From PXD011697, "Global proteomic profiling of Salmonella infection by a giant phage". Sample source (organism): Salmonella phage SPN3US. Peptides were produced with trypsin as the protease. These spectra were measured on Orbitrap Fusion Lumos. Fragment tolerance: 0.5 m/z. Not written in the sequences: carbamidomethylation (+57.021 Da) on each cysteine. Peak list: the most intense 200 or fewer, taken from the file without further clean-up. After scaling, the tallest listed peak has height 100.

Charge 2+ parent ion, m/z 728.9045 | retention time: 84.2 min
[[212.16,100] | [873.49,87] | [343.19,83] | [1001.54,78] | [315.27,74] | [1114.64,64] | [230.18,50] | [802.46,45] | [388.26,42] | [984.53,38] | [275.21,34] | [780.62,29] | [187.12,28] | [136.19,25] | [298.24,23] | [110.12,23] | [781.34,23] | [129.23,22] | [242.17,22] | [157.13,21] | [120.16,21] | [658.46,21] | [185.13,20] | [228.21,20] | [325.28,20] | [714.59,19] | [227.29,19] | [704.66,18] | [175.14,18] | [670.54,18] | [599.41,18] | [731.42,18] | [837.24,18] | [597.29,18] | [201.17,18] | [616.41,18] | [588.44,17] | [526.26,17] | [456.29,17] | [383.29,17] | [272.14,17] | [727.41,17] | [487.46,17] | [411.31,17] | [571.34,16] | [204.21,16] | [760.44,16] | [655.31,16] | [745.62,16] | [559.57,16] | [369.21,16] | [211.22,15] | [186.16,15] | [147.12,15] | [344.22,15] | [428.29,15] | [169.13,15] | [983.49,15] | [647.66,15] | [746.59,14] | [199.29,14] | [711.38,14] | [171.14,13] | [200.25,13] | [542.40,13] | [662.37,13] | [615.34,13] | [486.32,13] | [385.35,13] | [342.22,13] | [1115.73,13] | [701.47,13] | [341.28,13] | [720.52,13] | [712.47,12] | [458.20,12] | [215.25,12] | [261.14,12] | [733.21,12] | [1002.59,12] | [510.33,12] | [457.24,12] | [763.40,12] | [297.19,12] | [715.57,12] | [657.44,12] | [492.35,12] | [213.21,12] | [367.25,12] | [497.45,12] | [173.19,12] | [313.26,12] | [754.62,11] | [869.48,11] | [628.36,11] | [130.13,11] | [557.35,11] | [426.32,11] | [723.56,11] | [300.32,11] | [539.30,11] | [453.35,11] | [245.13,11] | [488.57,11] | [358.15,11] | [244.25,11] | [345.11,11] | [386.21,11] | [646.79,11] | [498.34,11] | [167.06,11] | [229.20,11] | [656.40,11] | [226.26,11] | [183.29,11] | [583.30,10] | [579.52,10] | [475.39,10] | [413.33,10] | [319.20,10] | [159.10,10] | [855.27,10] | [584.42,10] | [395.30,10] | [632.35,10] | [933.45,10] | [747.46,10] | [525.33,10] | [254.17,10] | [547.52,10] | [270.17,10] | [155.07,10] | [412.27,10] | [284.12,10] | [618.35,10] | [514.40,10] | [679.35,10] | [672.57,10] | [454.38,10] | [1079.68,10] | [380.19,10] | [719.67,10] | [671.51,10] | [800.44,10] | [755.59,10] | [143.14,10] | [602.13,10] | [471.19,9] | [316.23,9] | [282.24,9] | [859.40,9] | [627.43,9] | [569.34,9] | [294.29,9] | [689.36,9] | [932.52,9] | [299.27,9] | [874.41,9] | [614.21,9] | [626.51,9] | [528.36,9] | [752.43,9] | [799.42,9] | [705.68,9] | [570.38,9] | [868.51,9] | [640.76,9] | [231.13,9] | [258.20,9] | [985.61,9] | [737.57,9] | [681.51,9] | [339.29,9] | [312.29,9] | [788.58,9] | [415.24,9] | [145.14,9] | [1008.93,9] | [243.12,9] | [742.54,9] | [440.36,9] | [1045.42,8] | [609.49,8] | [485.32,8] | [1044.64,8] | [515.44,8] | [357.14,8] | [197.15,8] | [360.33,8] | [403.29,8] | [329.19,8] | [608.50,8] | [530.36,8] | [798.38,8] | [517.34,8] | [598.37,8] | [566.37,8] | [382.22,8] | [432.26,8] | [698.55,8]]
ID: ASAIIQAADEVLAGK
Conf.: near certain
Modifications: none
Molecular formula: C63H109N17O22
Calculated mass: 1455.7933 Da
Precursor error: +0.8 ppm
Share of listed intensity explained: 28%
Backbone bonds with an ion: 12 of 14
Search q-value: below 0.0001
Neutral mass: 1455.794 Da
Residues the ladder does not order: A1-S2, E10-V11
Assignments:
y1 147.12
b2 159.10
y2 204.21
b3-H2O 212.16
b3 230.18
y3 275.21
a4 315.27
b4 343.19
y4 388.26
b5 456.29
b6-H2O 566.37
y6 616.41
b7 655.31
y7 731.42
y8 802.46
y9 873.49
y9 13C 874.41
y10-NH3 984.53
y10-NH3 13C 985.61
y10 1001.54
y10 13C 1002.59
y11 1114.64
y11 13C 1115.73